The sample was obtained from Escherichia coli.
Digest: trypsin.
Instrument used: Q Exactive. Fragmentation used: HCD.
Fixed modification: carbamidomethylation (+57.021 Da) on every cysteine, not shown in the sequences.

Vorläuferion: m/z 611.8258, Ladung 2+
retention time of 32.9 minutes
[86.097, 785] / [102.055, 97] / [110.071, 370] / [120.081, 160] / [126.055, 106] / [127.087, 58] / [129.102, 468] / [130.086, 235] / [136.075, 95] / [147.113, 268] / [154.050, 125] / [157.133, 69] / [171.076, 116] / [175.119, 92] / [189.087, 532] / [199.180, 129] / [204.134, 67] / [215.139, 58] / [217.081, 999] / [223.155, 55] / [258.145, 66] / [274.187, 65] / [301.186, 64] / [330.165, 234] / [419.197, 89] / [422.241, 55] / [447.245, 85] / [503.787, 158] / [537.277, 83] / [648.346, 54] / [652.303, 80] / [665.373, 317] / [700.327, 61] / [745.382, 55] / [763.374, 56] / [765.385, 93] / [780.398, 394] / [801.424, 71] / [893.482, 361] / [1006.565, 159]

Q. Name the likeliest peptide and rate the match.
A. SELLDSRFGAK - almost certain, 99%

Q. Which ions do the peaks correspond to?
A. {"86.097": "imm L/I", "102.055": "imm E", "120.081": "imm F", "129.102": "y1-H2O", "130.086": "y1-NH3", "147.113": "y1", "189.087": "a2", "217.081": "b2", "258.145": "y3-NH3", "330.165": "b3", "422.241": "y4", "447.245": "y8(2+)", "503.787": "y9(2+)", "648.346": "y6-NH3", "665.373": "y6", "763.374": "y7-NH3", "780.398": "y7", "893.482": "y8", "1006.565": "y9"}

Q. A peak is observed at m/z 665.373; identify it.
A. The signal at m/z 665.373 is annotated y6: the last 6 residues (SRFGAK), charge 1+.

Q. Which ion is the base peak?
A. Ion: b2. m/z: 217.081. Corresponds to the first 2 residues (SE), charge 1+.

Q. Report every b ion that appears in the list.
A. b2 and b3.

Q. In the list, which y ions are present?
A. y1, y4, y6, y7, y8 and y9.